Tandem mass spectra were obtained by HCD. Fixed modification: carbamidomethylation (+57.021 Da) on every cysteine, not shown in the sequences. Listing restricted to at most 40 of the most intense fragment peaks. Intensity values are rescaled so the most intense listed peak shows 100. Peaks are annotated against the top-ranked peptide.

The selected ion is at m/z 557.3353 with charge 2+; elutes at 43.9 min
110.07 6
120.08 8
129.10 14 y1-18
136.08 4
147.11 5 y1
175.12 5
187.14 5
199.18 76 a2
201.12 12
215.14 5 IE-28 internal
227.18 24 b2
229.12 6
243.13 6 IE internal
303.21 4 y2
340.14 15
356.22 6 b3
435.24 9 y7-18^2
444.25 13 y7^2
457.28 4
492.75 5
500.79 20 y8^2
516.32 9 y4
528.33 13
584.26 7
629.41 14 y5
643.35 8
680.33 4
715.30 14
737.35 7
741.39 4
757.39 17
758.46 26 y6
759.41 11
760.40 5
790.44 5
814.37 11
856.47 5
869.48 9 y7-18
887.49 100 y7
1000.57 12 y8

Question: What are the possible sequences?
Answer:
* IIEELNVRK (99%)

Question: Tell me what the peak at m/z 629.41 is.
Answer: Ion y5 is the peak at m/z 629.41: the last 5 residues (LNVRK), charge 1+.

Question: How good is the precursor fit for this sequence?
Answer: Taking 557.3350 as the calculated m/z, the error equals +0.6 ppm.

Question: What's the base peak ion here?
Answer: m/z 887.49 is identified as y7, representing the last 7 residues (EELNVRK), charge 1+.